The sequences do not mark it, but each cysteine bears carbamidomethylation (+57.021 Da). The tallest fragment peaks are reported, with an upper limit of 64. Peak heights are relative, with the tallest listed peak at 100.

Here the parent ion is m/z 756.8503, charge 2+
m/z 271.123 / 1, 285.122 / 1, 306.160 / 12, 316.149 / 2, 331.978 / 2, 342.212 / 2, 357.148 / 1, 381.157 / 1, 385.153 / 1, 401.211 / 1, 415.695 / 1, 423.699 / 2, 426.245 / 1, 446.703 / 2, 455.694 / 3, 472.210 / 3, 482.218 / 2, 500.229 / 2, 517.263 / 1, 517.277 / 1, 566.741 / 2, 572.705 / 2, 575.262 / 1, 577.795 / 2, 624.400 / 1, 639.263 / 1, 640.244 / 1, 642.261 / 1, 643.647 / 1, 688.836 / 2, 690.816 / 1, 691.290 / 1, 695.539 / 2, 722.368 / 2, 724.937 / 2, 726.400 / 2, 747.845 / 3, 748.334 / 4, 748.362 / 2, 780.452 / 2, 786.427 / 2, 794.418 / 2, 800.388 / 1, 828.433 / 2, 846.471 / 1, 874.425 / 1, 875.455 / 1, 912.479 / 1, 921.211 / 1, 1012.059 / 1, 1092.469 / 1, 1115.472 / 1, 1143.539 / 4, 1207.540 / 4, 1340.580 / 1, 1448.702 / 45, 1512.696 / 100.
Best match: LVQFDRDM(ox)ADMR (good, 90%)
Modifications: oxidation on M8; Calculated monoisotopic mass: 1511.6861 Da; Matched intensity: 56%; Cleavages seen: 3 of 11; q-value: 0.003; Protein match: Poly(3-hydroxyalkanoate) depolymerase (CCNA_00250, A0A0H3C4T8); Position in protein: 89-100; Taxon: Caulobacter vibrioides
Peak assignments:
y2: 306.160
y5: 639.263
y7++: 455.694
b7: 874.425
b10: 1207.540
y5-CH4SO: 575.262
y7-CH4SO++: 423.699
y10-NH3++: 642.261
y11-H2O++: 691.290
b10-CH4SO: 1143.539
parent-H2O++: 747.845
parent-NH3++: 748.334
parent: 1512.696

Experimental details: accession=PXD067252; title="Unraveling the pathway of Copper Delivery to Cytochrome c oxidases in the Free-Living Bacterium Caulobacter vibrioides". Sampled organism(s): Caulobacter vibrioides NA1000. Sample details: strain: NA1000; material: whole cells. Proteolytic enzyme: trypsin. Acquired on timsTOF Pro.